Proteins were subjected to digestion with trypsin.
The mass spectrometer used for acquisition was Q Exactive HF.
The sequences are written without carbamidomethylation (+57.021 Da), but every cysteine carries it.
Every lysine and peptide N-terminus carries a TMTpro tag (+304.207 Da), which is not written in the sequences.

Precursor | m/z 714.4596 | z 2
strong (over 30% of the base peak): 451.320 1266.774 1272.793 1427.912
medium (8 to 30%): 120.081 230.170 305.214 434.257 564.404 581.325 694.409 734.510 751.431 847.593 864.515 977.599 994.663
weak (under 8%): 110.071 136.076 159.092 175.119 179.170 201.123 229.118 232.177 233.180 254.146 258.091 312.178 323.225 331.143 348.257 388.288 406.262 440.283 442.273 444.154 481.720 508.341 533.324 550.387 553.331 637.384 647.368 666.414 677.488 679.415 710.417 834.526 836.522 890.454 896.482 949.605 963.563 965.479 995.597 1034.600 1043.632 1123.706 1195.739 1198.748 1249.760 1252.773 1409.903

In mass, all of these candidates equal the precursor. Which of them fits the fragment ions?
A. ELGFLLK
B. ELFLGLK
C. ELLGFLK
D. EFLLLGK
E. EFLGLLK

E

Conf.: confident, 99%
Labelled peaks:
451.320 → y(1)
564.404 → y(2)
677.488 → y(3)
734.510 → y(4)
847.593 → y(5)
994.663 → y(6)
434.257 → b(1)
581.325 → b(2)
694.409 → b(3)
751.431 → b(4)
864.515 → b(5)
977.599 → b(6)
406.262 → a(1)
553.331 → a(2)
666.414 → a(3)
836.522 → a(5)
949.605 → a(6)
1427.912 → prec
120.081 → imm. F
305.214 → tag ion